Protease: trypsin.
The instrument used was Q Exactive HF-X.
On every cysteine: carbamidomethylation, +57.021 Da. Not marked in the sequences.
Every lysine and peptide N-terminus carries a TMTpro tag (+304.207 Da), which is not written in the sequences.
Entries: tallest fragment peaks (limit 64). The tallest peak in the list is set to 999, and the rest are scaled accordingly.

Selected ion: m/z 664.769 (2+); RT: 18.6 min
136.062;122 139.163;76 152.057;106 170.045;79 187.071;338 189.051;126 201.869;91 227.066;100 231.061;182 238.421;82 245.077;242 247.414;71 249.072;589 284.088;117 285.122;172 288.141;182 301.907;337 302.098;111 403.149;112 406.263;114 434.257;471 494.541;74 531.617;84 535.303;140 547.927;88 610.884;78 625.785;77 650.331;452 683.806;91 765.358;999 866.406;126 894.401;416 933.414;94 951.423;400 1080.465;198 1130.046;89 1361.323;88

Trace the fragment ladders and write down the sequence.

The neutral mass of the precursor (m/z 664.769, 2+) is 1327.523 Da.

In the b series, reading runs from the N-terminus and begins at a proton (1.007):
b1 434.257: +433.250 = E with the terminal +304.21
b2 535.303: +101.046 = T
b3 650.331: +115.028 = D
b4 765.358: +115.027 = D
b5 894.401: +129.043 = E
b6 951.423: +57.022 = G
b7 1080.465: +129.042 = E
From the last b ion to the whole peptide (MH+, less water): 230.06 = perhaps D + D

Partial sequence: ETDDEGE<gap 230.06>.

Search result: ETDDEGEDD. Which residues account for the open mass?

230.06 = DD (calculated 230.054)
The whole peptide comes to 1327.522 Da, against 1327.523 measured.

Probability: 99%
Fragment annotation: y2 +DD 249.072, b1 +E 434.257, b2 +T 535.303, b3 +D 650.331, b4 +D 765.358, b5 +E 894.401, b6 +G 951.423, b7 +E 1080.465, y2-18 231.061, b6-18 933.414, a1 406.263, a5 866.406, int(EG) 187.071, int(DE-18) 227.066, int(DE) 245.077, int(DEG-18) 284.088, int(DEG) 302.098